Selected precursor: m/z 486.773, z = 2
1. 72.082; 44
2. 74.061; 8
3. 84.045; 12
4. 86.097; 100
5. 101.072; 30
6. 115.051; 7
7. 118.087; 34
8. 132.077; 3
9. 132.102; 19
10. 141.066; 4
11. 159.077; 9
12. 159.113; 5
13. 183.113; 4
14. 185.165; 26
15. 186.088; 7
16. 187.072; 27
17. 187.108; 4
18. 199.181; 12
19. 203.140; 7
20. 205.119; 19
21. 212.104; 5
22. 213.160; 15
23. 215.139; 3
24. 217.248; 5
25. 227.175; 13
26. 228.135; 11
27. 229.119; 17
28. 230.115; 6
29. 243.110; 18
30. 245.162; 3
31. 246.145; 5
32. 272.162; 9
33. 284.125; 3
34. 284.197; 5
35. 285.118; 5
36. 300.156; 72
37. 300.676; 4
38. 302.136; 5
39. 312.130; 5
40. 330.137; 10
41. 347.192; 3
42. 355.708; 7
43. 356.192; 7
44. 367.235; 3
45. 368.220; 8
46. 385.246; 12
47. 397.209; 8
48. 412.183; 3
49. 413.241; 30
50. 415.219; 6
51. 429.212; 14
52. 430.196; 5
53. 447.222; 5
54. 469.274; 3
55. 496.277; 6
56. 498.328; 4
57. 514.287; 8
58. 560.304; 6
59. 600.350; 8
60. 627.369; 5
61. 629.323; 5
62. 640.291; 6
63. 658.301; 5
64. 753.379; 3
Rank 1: GEILIGGQSV (confidence 0.99)
Modified residues: none; Formula: C42H73N11O15; Explained intensity: 67%; Source protein: Fatty acid CoA ligase Acsl3 (ACSL3, O95573); Species: Homo sapiens; Measured neutral mass: 971.531 Da; Stretches of unproven order: G1-E2, G6-Q8
Fragment matches: 118.087: y(1), 205.119: y(2), 447.222: y(5), 560.304: y(6), 187.072: b(2), 300.156: b(3), 413.241: b(4), 187.108: y(2)-H2O, 429.212: y(5)-H2O, 430.196: y(5)-NH3, 159.077: a(2), 272.162: a(3), 385.246: a(4), 115.051: GG internal, 186.088: GQ internal, 199.181: IL-CO internal, 227.175: IL internal, 228.135: IGG internal, 243.110: GGQ internal, 284.197: LIG internal, 356.192: IGGQ internal, 72.082: imm. V, 84.045: imm. E-H2O, 86.097: imm. L/I, 101.072: imm. Q

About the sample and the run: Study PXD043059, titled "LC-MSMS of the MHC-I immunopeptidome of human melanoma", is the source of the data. The sample is from Homo sapiens. Sample conditions: extract: MHC class I immunoprecipitated peptides. No enzymatic digestion preceded the measurement of these peptides. The instrument used was orbitrap.